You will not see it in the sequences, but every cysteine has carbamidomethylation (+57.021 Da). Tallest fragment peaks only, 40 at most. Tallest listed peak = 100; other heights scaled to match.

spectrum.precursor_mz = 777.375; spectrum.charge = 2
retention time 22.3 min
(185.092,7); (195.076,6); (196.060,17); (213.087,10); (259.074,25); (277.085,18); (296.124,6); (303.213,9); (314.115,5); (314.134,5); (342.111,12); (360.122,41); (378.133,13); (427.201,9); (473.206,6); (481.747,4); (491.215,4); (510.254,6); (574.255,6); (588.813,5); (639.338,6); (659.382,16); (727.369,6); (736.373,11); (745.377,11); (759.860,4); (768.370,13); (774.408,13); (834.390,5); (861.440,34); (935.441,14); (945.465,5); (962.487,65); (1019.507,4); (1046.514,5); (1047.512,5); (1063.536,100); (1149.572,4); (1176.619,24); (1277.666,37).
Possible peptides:
1. EM[Oxidation]TLTTSDEQVRK, probability 99%
Formula: C62H108N18O26S
Backbone bonds with an ion: 8 of 12
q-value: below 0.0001
Neutral mass: 1552.735 Da
Residues the ladder does not order: E1-M2, E9-V11, R12-K13
Identified fragments: y9+ = 1063.536, y8+ = 962.487, b3-H2O+ = 360.122, y11+ = 1277.666, y7+ = 861.440, b2-H2O+ = 259.074, y10+ = 1176.619, b2+ = 277.085, y5+ = 659.382, y6+ = 774.408, prec-H2O++ = 768.370, b3+ = 378.133, prec-CH4SO++ = 745.377, b2-CH4SO+ = 213.087, y2+ = 303.213, b4-H2O+ = 473.206, y11++ = 639.338, b5-H2O+ = 574.255, y10++ = 588.813, b3-CH4SO+ = 314.134, y8-NH3+ = 945.465, y9-NH3+ isotope = 1047.512, y9-NH3+ = 1046.514, y8++ = 481.747, b4+ = 491.215

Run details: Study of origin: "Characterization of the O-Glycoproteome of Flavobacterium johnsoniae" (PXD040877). Species sampled: Flavobacterium johnsoniae UW101. The sample: strain: UW101; extract: SDS-PAGE gel bands, trypsin digest. Proteins were cut into peptides with trypsin. Mass spectrometer used: Orbitrap Fusion Lumos.